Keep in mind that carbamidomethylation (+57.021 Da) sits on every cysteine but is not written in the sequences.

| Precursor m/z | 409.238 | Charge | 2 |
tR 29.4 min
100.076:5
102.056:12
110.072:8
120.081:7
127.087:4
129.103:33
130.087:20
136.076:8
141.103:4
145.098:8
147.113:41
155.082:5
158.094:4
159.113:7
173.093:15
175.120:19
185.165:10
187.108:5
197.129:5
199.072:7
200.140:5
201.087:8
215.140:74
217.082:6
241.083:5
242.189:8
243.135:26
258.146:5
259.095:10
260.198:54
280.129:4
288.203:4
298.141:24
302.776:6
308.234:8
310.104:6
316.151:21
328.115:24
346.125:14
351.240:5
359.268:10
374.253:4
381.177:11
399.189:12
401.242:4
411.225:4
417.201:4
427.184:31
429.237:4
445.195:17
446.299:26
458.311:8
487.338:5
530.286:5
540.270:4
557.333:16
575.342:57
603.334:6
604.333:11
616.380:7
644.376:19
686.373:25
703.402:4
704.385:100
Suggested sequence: IEESVIK, 99%
PTMs: none
Molecular formula: C36H64N8O13
Theoretical neutral mass: 816.4593 Da
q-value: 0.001
Neutral mass: 816.461 Da
Residues whose order the peaks leave open: none
Annotation: 147.11 (y1 +K); 260.20 (y2 +I); 359.27 (y3 +V); 446.30 (y4 +S); 575.34 (y5 +E); 704.39 (y6 +E); 243.14 (b2 +IE); 129.10 (y1-H2O); 130.09 (y1-NH3); 242.19 (y2-H2O); 557.33 (y5-H2O); 686.37 (y6-H2O); 540.27 (b5-H2O); 215.14 (a2); 159.11 (int. SV-CO); 187.11 (int. SV); 199.07 (int. ES-H2O); 217.08 (int. ES); 241.08 (int. EE-H2O); 259.10 (int. EE); 298.14 (int. ESV-H2O); 316.15 (int. ESV); 328.12 (int. EES-H2O); 346.13 (int. EES); 429.24 (int. ESVI); 445.20 (int. EESV); 102.06 (imm(E))

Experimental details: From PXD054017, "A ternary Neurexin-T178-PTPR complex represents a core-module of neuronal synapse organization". Species in the dataset: Mus musculus and Rattus norvegicus. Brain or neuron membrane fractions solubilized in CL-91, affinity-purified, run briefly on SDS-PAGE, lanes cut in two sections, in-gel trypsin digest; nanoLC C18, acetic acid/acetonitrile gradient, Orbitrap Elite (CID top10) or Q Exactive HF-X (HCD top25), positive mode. Digestion protease: trypsin. Fragmented by HCD.